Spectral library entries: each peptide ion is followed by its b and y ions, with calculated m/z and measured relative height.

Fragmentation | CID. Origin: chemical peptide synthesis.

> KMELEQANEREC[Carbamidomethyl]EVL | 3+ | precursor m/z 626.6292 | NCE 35
```
	195.096  1 <b3 2+>
	231.170  1 <y2>
	260.143  1 <b2>
	316.160  1 <b5 2+>
	360.213  1 <y3>
	380.189  1 <b6 2+>
	389.185  1 <b3>
	415.707  1 <b7 2+>
	472.729  1 <b8 2+>
	502.269  1 <b4>
	524.740  1 <y8 2+>
	537.250  1 <b9 2+>
	560.259  1 <y9 2+>
	615.301  3 <b10 2+>
	631.312  1 <b5>
	649.286  1 <y5>
	679.822  2 <b11 2+>
	688.809  1 <y11 2+>
	759.837  4 <b12 2+>
	805.387  1 <y6>
	809.872  1 <y13 2+>
	824.359  45 <b13 2+>
	830.408  1 <b7>
	873.893  100 <b14 2+>
	934.430  1 <y7>
	944.451  1 <b8>
	1048.473  1 <y8>
	1073.493  1 <b9>
	1119.510  1 <y9>
```

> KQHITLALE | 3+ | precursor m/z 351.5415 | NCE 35
```
	129.084  1 <b2 2+>
	148.060  17 <y1>
	254.156  1 <b4 2+>
	257.161  1 <b2>
	261.145  2 <y2>
	332.182  1 <y3>
	361.221  1 <b6 2+>
	394.220  1 <b3>
	396.740  20 <b7 2+>
	398.732  1 <y7 2+>
	445.266  1 <y4>
	453.282  100 <b8 2+>
	462.761  1 <y8 2+>
	507.304  1 <b4>
	546.313  1 <y5>
	608.352  1 <b5>
	659.397  1 <y6>
	721.436  1 <b6>
	792.473  1 <b7>
```

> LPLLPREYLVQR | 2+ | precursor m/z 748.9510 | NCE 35
```
	211.144  8 <b2>
	303.178  10 <y2>
	324.228  78 <b3>
	345.737  1 <b6 2+>
	402.246  11 <y3>
	410.258  7 <b7 2+>
	437.312  29 <b4>
	482.272  1 <y7 2+>
	491.790  8 <b8 2+>
	515.330  15 <y4>
	530.799  56 <y8 2+>
	534.365  5 <b5>
	548.332  5 <b9 2+>
	587.341  46 <y9 2+>
	643.883  39 <y10 2+>
	661.895  18 <b11 2+>
	678.393  93 <y5>
	690.466  18 <b6>
	692.409  53 <y11 2+>
	807.436  44 <y6>
	819.509  52 <b7>
	963.537  3 <y7>
	982.572  25 <b8>
	1060.590  40 <y8>
	1095.656  34 <b9>
	1173.674  8 <y9>
	1194.724  73 <b10>
	1286.758  3 <y10>
	1322.783  100 <b11>
```

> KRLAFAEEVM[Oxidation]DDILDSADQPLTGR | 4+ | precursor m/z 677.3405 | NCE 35
```
	206.136  1 <b5 3+>
	223.640  1 <y4 2+>
	232.140  3 <y2>
	235.166  1 <b4 2+>
	272.166  13 <y5 2+>
	272.829  3 <b7 3+>
	285.203  1 <b2>
	333.188  8 <y3>
	336.195  2 <y6 2+>
	344.219  1 <b6 2+>
	393.709  3 <y7 2+>
	398.287  1 <b3>
	429.227  1 <y8 2+>
	436.220  1 <b11 3+>
	446.272  9 <y4>
	469.325  1 <b4>
	472.743  1 <y9 2+>
	474.562  1 <b12 3+>
	512.257  3 <b13 3+>
	522.795  2 <b9 2+>
	530.257  2 <y10 2+>
	543.325  100 <y5>
	549.952  5 <b14 3+>
	588.294  4 <b15 3+>
	596.313  5 <b10 2+>
	616.393  2 <b5>
	643.341  1 <y12 2+>
	653.827  5 <b11 2+>
	671.383  1 <y6>
	679.326  8 <b18 3+>
	687.430  1 <b6>
	711.340  11 <b12 2+>
	754.363  8 <b20 3+>
	758.368  1 <y14 2+>
	767.882  55 <b13 2+>
	786.410  22 <y7>
	816.473  3 <b7>
	824.424  49 <b14 2+>
	825.741  14 <b22 3+>
	831.886  1 <y15 2+>
	844.748  1 <b23 3+>
	857.448  3 <y8>
	860.087  2 <y23 3+>
	881.938  45 <b15 2+>
	925.454  28 <b16 2+>
	944.480  2 <y9>
	945.515  2 <b8>
	960.972  65 <b17 2+>
	1010.462  1 <y18 2+>
	1018.486  21 <b18 2+>
	1044.584  1 <b9>
	1059.506  2 <y10>
	1082.515  47 <b19 2+>
	1119.515  1 <y20 2+>
	1131.041  1 <b20 2+>
	1172.591  1 <y11>
	1187.583  1 <b21 2+>
	1191.619  1 <b10>
	1211.576  1 <y22 2+>
	1266.618  1 <b23 2+>
	1285.675  1 <y12>
	1289.626  1 <y23 2+>
	1306.646  1 <b11>
	1400.702  1 <y13>
	1421.673  1 <b12>
	1515.729  1 <y14>
	1534.757  1 <b13>
```

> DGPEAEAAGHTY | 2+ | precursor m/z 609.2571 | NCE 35
```
	173.056  1 <b2>
	182.081  4 <y1>
	270.108  3 <b3>
	283.129  13 <y2>
	310.145  1 <y6 2+>
	374.667  1 <y7 2+>
	399.151  15 <b4>
	410.185  2 <y8 2+>
	420.188  14 <y3>
	468.196  5 <b10 2+>
	470.188  40 <b5>
	474.707  2 <y9 2+>
	477.209  61 <y4>
	518.720  36 <b11 2+>
	548.246  63 <y5>
	551.744  15 <y11 2+>
	599.231  7 <b6>
	619.283  69 <y6>
	670.268  33 <b7>
	741.305  54 <b8>
	748.326  100 <y7>
	798.326  11 <b9>
	819.363  54 <y8>
	935.385  24 <b10>
	948.406  6 <y9>
	1036.433  12 <b11>
	1045.458  2 <y10>
	1102.480  1 <y11>
```

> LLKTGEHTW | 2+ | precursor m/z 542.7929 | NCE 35
```
	205.097  24 <y1>
	227.175  20 <b2>
	257.173  1 <b5 2+>
	306.145  43 <y2>
	315.138  1 <y5 2+>
	321.695  1 <b6 2+>
	355.270  9 <b3>
	390.224  11 <b7 2+>
	429.709  100 <y7 2+>
	440.748  67 <b8 2+>
	443.204  16 <y3>
	456.318  20 <b4>
	486.251  40 <y8 2+>
	513.340  5 <b5>
	572.246  4 <y4>
	629.268  27 <y5>
	642.382  13 <b6>
	730.315  96 <y6>
	779.441  45 <b7>
	858.410  80 <y7>
	880.489  31 <b8>
	971.495  3 <y8>
```

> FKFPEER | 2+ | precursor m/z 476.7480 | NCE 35
```
	175.119  2 <y1>
	265.632  1 <y4 2+>
	276.171  34 <b2>
	304.162  13 <y2>
	339.166  1 <y5 2+>
	389.692  1 <b6 2+>
	403.214  8 <y6 2+>
	423.239  25 <b3>
	433.204  1 <y3>
	520.292  1 <b4>
	530.257  51 <y4>
	649.334  6 <b5>
	677.325  100 <y5>
	778.377  1 <b6>
	805.420  1 <y6>
```

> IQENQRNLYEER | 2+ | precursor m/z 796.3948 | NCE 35
```
	242.150  3 <b2>
	304.162  47 <y2>
	371.193  3 <b3>
	433.204  8 <y3>
	442.223  3 <b7 2+>
	485.235  3 <b4>
	490.251  1 <y7 2+>
	554.281  3 <y8 2+>
	580.296  2 <b9 2+>
	596.267  12 <y4>
	611.302  55 <y9 2+>
	613.294  2 <b5>
	675.823  6 <y10 2+>
	709.339  17 <b11 2+>
	709.352  17 <y5>
	739.853  14 <y11 2+>
	769.395  13 <b6>
	823.394  23 <y6>
	883.438  8 <b7>
	979.496  3 <y7>
	996.522  21 <b8>
	1107.554  1 <y8>
	1159.585  21 <b9>
	1221.597  1 <y9>
	1288.628  100 <b10>
	1417.671  45 <b11>
```

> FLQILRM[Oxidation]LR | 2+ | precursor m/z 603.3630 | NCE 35
```
	175.119  32 <y1>
	261.160  57 <b2>
	288.203  51 <y2>
	296.173  14 <y4 2+>
	352.715  18 <y5 2+>
	386.247  8 <b6 2+>
	389.218  80 <b3>
	409.257  55 <y6 2+>
	435.238  66 <y3>
	473.287  68 <y7 2+>
	502.302  100 <b4>
	516.307  33 <b8 2+>
	591.340  83 <y4>
	615.386  10 <b5>
	704.424  15 <y5>
	771.488  35 <b6>
	817.508  21 <y6>
	918.523  30 <b7>
	945.566  38 <y7>
	1031.607  94 <b8>
	1058.650  45 <y8>
```

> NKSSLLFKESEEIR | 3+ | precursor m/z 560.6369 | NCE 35
```
	175.119  2 <y1>
	209.108  6 <b4 2+>
	209.126  6 <y3 2+>
	243.145  5 <b2>
	265.650  1 <b5 2+>
	288.203  20 <y2>
	317.164  1 <y5 2+>
	322.192  1 <b6 2+>
	330.177  2 <b3>
	381.685  1 <y6 2+>
	395.727  1 <b7 2+>
	417.209  5 <b4>
	417.246  5 <y3>
	445.733  9 <y7 2+>
	519.267  7 <y8 2+>
	524.295  5 <b9 2+>
	530.293  3 <b5>
	546.288  3 <y4>
	575.809  4 <y9 2+>
	632.333  5 <b11 2+>
	632.351  5 <y10 2+>
	633.320  15 <y5>
	643.377  6 <b6>
	675.867  20 <y11 2+>
	696.854  10 <b12 2+>
	719.383  100 <y12 2+>
	753.396  2 <b13 2+>
	762.363  22 <y6>
	783.430  6 <y13 2+>
	790.446  9 <b7>
	890.458  5 <y7>
	918.541  2 <b8>
	1037.526  2 <y8>
	1047.583  1 <b9>
	1134.615  1 <b10>
	1150.610  2 <y9>
	1263.658  1 <b11>
	1263.694  1 <y10>
	1350.726  1 <y11>
	1392.701  1 <b12>
```

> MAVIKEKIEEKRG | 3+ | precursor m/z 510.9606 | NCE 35
```
	203.085  12 <b2>
	232.140  1 <y2>
	245.143  1 <y4 2+>
	272.170  1 <b5 2+>
	302.153  13 <b3>
	309.664  1 <y5 2+>
	360.235  12 <y3>
	366.206  7 <y6 2+>
	400.739  1 <b7 2+>
	415.237  2 <b4>
	430.253  9 <y7 2+>
	457.281  3 <b8 2+>
	489.278  16 <y4>
	494.775  12 <y8 2+>
	521.802  2 <b9 2+>
	543.332  1 <b5>
	558.822  51 <y9 2+>
	586.323  2 <b10 2+>
	615.364  50 <y10 2+>
	618.321  12 <y5>
	650.371  1 <b11 2+>
	664.898  100 <y11 2+>
	672.375  3 <b6>
	700.417  78 <y12 2+>
	728.421  1 <b12 2+>
	731.405  6 <y6>
	800.470  3 <b7>
	859.500  2 <y7>
	913.554  1 <b8>
	988.542  3 <y8>
	1042.597  1 <b9>
	1116.637  1 <y9>
	1171.639  1 <b10>
	1229.721  1 <y10>
```

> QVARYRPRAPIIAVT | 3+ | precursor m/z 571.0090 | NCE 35
```
	219.134  2 <y2>
	228.134  1 <b2>
	228.140  1 <b4 2+>
	290.171  1 <y3>
	299.171  1 <b3>
	309.672  1 <b5 2+>
	387.722  3 <b6 2+>
	403.255  1 <y4>
	420.769  7 <y8 2+>
	455.272  1 <b4>
	469.295  1 <y9 2+>
	514.299  2 <b8 2+>
	516.339  2 <y5>
	547.346  1 <y10 2+>
	549.818  3 <b9 2+>
	598.344  1 <b10 2+>
	613.392  1 <y6>
	618.336  1 <b5>
	628.877  1 <y11 2+>
	654.886  6 <b11 2+>
	684.429  1 <y7>
	711.428  9 <b12 2+>
	742.446  1 <y13 2+>
	746.947  100 <b13 2+>
	774.437  4 <b6>
	791.981  1 <y14 2+>
	796.481  35 <b14 2+>
	840.530  1 <y8>
	871.490  3 <b7>
	937.583  2 <y9>
	1027.591  1 <b8>
	1093.684  1 <y10>
	1098.628  1 <b9>
```

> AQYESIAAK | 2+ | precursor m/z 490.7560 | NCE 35
```
	147.113  1 <y1>
	200.103  25 <b2>
	218.150  2 <y2>
	289.187  3 <y3>
	363.166  7 <b3>
	391.208  1 <y7 2+>
	402.271  1 <y4>
	455.237  5 <y8 2+>
	579.241  1 <b5>
	618.346  15 <y6>
	692.325  1 <b6>
	763.362  2 <b7>
	781.409  100 <y7>
	834.399  2 <b8>
	909.468  1 <y8>
```